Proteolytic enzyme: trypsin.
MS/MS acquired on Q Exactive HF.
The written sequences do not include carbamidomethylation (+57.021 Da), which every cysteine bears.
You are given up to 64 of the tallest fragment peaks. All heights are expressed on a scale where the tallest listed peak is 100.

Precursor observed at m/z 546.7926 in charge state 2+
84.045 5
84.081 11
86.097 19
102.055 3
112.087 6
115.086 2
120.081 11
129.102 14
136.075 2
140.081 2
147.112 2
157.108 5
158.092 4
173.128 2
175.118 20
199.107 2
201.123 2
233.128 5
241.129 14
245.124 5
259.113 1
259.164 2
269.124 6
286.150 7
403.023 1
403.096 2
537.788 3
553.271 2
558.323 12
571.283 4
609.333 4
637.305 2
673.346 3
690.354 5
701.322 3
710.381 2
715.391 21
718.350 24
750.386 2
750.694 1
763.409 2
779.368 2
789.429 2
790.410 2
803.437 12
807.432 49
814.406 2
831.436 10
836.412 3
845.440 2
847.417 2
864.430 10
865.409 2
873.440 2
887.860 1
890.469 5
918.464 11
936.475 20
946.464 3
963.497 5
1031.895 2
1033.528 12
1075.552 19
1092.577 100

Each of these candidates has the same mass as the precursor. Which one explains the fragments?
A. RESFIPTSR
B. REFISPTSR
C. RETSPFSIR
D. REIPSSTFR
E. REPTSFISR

Answer E: REPTSFISR.

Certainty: 0.99
Ion assignments: 84.045 [E-H2O immonium], 86.097 [L/I immonium], 102.055 [E immonium], 112.087 [R-NH3 immonium], 120.081 [F immonium], 157.108 [y1-H2O], 158.092 [y1-NH3], 175.118 [y1], 245.124 [y2-NH3], 269.124 [b2-NH3], 286.150 [b2], 537.788 [prec-H2O²⁺], 553.271 [b5-H2O], 571.283 [b5], 609.333 [y5], 690.354 [a6], 701.322 [b6-NH3], 710.381 [y6], 718.350 [b6], 789.429 [y7-H2O], 790.410 [y7-NH3], 803.437 [a7], 807.432 [y7], 814.406 [b7-NH3], 831.436 [b7], 890.469 [a8], 918.464 [b8], 936.475 [y8], 1092.577 [prec]